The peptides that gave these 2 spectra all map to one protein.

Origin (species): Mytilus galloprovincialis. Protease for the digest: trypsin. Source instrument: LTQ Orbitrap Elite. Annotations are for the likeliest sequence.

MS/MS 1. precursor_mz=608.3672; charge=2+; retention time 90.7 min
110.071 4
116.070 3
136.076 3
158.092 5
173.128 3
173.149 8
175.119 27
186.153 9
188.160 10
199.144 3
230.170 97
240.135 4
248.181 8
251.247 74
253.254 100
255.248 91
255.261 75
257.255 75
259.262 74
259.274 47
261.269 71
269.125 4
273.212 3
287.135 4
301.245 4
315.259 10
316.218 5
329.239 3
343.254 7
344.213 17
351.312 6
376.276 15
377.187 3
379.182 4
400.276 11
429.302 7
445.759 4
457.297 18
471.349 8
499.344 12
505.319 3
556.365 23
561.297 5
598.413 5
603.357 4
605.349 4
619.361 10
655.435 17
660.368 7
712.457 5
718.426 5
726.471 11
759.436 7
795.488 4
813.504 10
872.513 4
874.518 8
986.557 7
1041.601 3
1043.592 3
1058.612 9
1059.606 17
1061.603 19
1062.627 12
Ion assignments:
- 175.119: y1 +R
- 561.297: y5
- 660.368: y6 +V
- 759.436: y7 +V
- 872.513: y8 +I
- 344.213: b1 +(+229.16)-N
- 457.297: b2 +I
- 556.365: b3 +V
- 655.435: b4 +V
- 726.471: b5 +A
- 813.504: b6 +S
- 158.092: y1-17
- 287.135: y2-17
- 795.488: b6-18
- 316.218: a1
- 429.302: a2
- 230.170: cleaved tag
Suggested sequence: (+229.16)-NIVVASVER
Posterior probability: 99%

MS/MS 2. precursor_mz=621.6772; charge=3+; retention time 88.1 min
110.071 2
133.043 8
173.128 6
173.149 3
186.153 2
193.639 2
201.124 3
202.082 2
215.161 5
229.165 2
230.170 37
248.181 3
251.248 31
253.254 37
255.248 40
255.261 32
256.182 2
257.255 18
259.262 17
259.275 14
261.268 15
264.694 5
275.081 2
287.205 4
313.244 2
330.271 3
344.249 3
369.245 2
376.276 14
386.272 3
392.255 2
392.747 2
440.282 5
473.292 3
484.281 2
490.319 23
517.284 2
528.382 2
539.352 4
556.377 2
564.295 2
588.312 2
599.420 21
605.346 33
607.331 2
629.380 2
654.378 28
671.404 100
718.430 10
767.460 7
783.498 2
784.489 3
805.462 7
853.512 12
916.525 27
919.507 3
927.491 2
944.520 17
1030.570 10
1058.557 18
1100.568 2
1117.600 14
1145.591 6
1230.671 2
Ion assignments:
- 376.276: y1 +K(+229.16)
- 490.319: y2 +N
- 605.346: y3 +D
- 718.430: y4 +L
- 805.462: y5 +S
- 919.507: y6 +N
- 386.272: b1 +(+229.16)-R
- 193.639: b1^2+
- 556.377: b3 +AV
- 671.404: b4 +D
- 784.489: b5 +I
- 392.747: b5^2+
- 944.520: b6 +C(+57.02)
- 1058.557: b7 +N
- 1145.591: b8 +S
- 473.292: y2-17
- 440.282: b2-17
- 539.352: b3-17
- 654.378: b4-17
- 767.460: b5-17
- 927.491: b6-17
- 564.295: b8-18^2+
- 528.382: a3
- 916.525: a6
- 1030.570: a7
- 1117.600: a8
- 173.128: internal SL-28
- 201.124: internal SL
- 202.082: internal NS
- 275.081: internal C(+57.02)N
- 133.043: Imm-C(cam)
- 230.170: cleaved tag
Suggested sequence: (+229.16)-RAVDIC(+57.02)NSLDNK(+229.16)
Posterior probability: 99%

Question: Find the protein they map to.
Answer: Uncharacterized protein (MGAL_10B019598, A0A8B6FN32).

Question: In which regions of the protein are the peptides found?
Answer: NIVVASVER (336-344), RAVDICNSLDNK (380-391).

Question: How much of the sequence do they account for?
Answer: Residues covered: 21; residues in the protein: 429; coverage: 5%.